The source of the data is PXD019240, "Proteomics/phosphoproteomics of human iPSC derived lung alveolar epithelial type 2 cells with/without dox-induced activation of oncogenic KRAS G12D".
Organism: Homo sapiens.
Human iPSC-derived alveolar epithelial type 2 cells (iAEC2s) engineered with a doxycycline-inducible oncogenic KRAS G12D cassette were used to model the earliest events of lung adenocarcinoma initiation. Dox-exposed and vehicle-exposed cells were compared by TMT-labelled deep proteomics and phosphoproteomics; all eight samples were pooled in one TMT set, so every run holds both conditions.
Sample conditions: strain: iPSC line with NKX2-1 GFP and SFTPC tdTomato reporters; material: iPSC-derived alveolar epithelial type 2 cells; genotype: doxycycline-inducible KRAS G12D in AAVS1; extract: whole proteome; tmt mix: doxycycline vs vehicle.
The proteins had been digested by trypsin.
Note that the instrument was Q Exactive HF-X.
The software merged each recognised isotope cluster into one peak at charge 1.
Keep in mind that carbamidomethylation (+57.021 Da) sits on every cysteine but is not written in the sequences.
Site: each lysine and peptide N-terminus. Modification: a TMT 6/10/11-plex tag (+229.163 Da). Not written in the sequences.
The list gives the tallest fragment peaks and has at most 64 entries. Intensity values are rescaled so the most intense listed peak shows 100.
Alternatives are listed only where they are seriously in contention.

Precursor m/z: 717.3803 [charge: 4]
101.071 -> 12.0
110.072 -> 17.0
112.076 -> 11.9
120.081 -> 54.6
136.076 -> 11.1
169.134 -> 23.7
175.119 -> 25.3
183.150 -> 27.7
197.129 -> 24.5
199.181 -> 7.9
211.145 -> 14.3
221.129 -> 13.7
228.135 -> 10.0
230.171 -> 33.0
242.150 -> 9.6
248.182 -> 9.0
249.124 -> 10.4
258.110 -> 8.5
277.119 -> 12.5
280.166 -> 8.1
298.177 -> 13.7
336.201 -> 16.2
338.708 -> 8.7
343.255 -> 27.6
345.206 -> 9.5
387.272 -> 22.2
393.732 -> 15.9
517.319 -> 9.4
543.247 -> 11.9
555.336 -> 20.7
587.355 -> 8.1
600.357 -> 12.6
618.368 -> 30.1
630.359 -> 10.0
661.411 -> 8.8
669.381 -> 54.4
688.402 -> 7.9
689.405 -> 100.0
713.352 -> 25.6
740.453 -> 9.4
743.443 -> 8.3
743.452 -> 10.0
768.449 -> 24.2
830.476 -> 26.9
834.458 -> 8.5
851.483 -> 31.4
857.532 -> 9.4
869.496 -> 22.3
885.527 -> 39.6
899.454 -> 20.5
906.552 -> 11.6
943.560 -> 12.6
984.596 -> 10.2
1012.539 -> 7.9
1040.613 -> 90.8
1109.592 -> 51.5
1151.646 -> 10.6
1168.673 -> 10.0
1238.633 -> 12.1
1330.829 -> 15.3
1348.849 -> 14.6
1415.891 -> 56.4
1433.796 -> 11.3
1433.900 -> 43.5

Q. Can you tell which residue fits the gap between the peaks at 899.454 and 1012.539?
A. Gap of 113.085 observed, consistent with residue mass 113.084 for leucine or isoleucine (L/I).

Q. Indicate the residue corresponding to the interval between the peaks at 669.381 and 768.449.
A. Observed 99.068, residue mass 99.068, matched to valine (V).

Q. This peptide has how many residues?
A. Length: 24 residues.

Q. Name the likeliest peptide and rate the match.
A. {"LPDNVTFEEGALIEPLSVGIHACR": 0.99}

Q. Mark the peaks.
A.
- imm. H, 110.072
- imm. F, 120.081
- y1, 175.119
- whole tag, 230.171
- internal GAL, 242.150
- internal EGA, 258.110
- internal PLS-H2O, 280.166
- internal PLS, 298.177
- b1, 343.255
- y4, 543.247
- b3, 555.336
- b4, 669.381
- y6, 713.352
- a5, 740.453
- b5, 768.449
- b6-H2O, 851.483
- b6, 869.496
- y8, 899.454
- y9, 1012.539
- y10, 1109.592
- y11, 1238.633

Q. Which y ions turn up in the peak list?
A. y1, y4, y6, y8, y9, y10 and y11.

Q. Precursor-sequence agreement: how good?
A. The error is +0.8 ppm, given a calculated m/z of 717.3797.

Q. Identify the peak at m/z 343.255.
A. It is b1 at m/z 343.255: the first residue (L), charge 1+.